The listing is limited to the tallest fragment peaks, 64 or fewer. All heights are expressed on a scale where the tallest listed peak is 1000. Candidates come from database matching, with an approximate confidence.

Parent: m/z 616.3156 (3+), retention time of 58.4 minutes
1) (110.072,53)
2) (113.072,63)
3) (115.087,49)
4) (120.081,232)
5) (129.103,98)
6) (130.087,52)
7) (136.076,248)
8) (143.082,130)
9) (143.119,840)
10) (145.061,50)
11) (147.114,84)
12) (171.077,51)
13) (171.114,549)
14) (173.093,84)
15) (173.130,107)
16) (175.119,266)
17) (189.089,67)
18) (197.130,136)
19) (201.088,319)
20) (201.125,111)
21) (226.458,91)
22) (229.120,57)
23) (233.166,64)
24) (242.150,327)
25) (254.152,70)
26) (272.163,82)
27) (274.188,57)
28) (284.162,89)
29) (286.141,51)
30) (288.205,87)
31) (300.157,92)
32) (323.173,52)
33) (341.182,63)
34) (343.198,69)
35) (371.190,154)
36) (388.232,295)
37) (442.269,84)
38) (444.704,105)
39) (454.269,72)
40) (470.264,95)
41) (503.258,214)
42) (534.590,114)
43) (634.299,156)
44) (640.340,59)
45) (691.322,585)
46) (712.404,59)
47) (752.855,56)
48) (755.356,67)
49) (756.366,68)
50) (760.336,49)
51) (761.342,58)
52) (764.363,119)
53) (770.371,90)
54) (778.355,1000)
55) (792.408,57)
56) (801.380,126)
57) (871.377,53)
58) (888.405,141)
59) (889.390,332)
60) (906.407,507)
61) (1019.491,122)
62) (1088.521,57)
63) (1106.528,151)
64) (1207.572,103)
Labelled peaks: y7 (778.355) | a2 (143.119) | y6 (691.322) | b2 (171.114) | y8 (906.407) | y8-NH3 (889.390) | b3 (242.150) | internal AE (201.088) | y3 (388.232) | y1 (175.119) | y4 (503.258) | y5 (634.299) | b4 (371.190) | y10 (1106.528) | y8-H2O (888.405) | y9 (1019.491) | internal SL (201.125) | internal SL-CO (173.130) | y8-H2O++ (444.704) | y11 (1207.572) | b5 (470.264) | internal AEV (300.157) | internal AE-CO (173.093) | a5 (442.269) | internal GLT (272.163) | internal GLT-H2O (254.152) | a4 (343.198) | internal TS (189.089) | y10-H2O (1088.521) | y2 (274.188) | internal EV (229.120) | internal EVG (286.141) | internal TS-H2O (171.077) | internal SG (145.061) | y7-H2O (760.336)
Best hit: GLAEVGLTSLQSGMDNVR
Confidence: 0.99
Modified residues: none; Elemental formula: C76H131N23O28S; Precursor mass error: -0.3 ppm; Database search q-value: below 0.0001; Residues whose order the peaks leave open: G1-L2, G6-L7

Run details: The proteins underwent trypsin digestion. Fragment ions were generated by HCD.